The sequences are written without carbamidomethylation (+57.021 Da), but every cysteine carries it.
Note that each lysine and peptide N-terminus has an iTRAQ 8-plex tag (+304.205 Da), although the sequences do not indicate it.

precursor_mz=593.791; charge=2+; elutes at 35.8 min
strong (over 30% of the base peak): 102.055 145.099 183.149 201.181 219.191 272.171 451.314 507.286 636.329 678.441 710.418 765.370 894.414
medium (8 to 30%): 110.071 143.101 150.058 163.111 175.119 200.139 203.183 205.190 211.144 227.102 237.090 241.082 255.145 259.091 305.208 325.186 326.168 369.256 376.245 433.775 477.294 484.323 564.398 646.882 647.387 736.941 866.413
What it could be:
#1 MQESVASM	0.25
Neutral mass: 1185.567 Da
Ion assignments: {"y1": 150.058, "y2": 237.090, "immonium E": 102.055}

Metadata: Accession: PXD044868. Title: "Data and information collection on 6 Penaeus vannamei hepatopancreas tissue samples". The sample was sourced from Penaeus vannamei. Conditions of this sample: material: hepatopancreas; treatment: white spot syndrome virus infection; time: 12 h post infection. The digest was prepared with trypsin. MS/MS acquired on Q Exactive HF.